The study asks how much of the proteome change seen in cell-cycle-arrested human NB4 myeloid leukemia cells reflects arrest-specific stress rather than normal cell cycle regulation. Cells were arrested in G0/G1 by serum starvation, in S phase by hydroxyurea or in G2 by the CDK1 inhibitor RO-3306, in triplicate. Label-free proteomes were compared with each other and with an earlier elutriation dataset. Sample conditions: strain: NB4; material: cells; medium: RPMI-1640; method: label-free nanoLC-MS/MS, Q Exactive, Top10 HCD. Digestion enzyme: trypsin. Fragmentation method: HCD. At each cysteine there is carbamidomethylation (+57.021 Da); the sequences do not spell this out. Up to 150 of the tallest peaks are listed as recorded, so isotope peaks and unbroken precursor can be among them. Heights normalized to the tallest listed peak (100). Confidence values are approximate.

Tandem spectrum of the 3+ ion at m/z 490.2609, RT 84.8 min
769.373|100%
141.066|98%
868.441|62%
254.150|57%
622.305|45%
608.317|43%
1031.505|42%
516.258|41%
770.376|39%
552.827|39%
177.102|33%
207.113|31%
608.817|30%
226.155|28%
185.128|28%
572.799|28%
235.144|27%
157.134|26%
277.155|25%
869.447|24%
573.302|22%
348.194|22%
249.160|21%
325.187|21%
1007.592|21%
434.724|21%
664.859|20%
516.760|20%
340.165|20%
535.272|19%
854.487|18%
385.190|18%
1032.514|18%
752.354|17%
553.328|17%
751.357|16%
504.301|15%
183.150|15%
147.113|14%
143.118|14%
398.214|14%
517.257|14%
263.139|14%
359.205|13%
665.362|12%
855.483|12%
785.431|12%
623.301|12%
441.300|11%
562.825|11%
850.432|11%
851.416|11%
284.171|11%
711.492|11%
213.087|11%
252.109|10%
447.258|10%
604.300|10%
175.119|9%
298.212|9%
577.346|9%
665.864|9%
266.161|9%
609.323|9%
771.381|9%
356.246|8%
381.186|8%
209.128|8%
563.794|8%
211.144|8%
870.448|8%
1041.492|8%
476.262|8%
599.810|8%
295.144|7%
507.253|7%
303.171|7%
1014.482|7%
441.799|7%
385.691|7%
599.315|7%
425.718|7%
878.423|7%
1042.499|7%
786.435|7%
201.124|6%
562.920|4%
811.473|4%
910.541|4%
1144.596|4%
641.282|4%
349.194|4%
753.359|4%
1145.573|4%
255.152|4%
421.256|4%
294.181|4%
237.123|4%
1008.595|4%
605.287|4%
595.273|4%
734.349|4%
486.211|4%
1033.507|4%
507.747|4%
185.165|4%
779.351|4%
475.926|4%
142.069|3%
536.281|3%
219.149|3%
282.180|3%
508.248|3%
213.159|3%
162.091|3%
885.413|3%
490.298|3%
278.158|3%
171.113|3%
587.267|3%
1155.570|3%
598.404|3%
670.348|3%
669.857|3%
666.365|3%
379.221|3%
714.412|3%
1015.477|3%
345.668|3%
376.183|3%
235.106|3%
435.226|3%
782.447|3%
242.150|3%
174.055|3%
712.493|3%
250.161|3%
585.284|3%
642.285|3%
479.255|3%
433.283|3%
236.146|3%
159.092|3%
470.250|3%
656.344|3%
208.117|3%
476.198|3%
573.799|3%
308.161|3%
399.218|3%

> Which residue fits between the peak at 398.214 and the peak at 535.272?
A gap of 137.058 fits histidine (H), residue mass 137.059.

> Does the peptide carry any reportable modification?
Yes; carbamylation on the N-terminus.

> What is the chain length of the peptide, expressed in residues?
It has 12 residues.

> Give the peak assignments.
147.113  y(1) +K
284.171  y(2) +H
398.214  y(3) +N
535.272  y(4) +H
622.305  y(5) +S
769.373  y(6) +F
385.190  y(6)²⁺
868.441  y(7) +V
434.724  y(7)²⁺
1031.505  y(8) +Y
516.258  y(8)²⁺
1144.596  y(9) +L
572.799  y(9)²⁺
608.317  y(10)²⁺ +A
664.859  y(11)²⁺ +L
141.066  b(1) +[Carbamyl]-P
254.150  b(2) +L
325.187  b(3) +A
266.161  y(2)-H2O
381.186  y(3)-NH3
604.300  y(5)-H2O
751.357  y(6)-H2O
752.354  y(6)-NH3
376.183  y(6)-H2O²⁺
850.432  y(7)-H2O
851.416  y(7)-NH3
425.718  y(7)-H2O²⁺
1014.482  y(8)-NH3
507.253  y(8)-H2O²⁺
507.747  y(8)-NH3²⁺
563.794  y(9)-H2O²⁺
599.315  y(10)-H2O²⁺
599.810  y(10)-NH3²⁺
656.344  y(11)-NH3²⁺
226.155  a(2)
157.134  int. LA-CO
185.128  int. LA
207.113  int. FS-CO
235.106  int. FS
235.144  int. YV-CO
249.160  int. LY-CO
252.109  int. HN
263.139  int. YV
277.155  int. LY
298.212  int. LAL
348.194  int. ALY
447.258  int. ALYV
476.198  int. SHNH
486.211  int. FSHN
142.069  b(1) 13C
208.117  int. FS-CO 13C
236.146  int. YV-CO 13C
250.161  int. LY-CO 13C
255.152  b(2) 13C
278.158  int. LY 13C
349.194  int. ALY 13C
385.691  y(6)²⁺ 13C
399.218  y(3) 13C
435.226  y(7)²⁺ 13C
508.248  y(8)-NH3²⁺ 13C
516.760  y(8)²⁺ 13C
517.257  y(8)²⁺ 13C2
573.302  y(9)²⁺ 13C
573.799  y(9)²⁺ 13C2
608.817  y(10)²⁺ 13C
609.323  y(10)²⁺ 13C2
665.362  y(11)²⁺ 13C
665.864  y(11)²⁺ 13C2
666.365  y(11)²⁺ 13C3
753.359  y(6)-NH3 13C
770.376  y(6) 13C
771.381  y(6) 13C2
869.447  y(7) 13C
870.448  y(7) 13C2
1015.477  y(8)-NH3 13C
1032.514  y(8) 13C

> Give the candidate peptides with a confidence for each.
[Carbamyl]-PLALYVFSHNHK
ID confidence: 99%
Close rivals: -

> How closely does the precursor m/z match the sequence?
By calculation the m/z is 490.2614, which means an error of -1.0 ppm.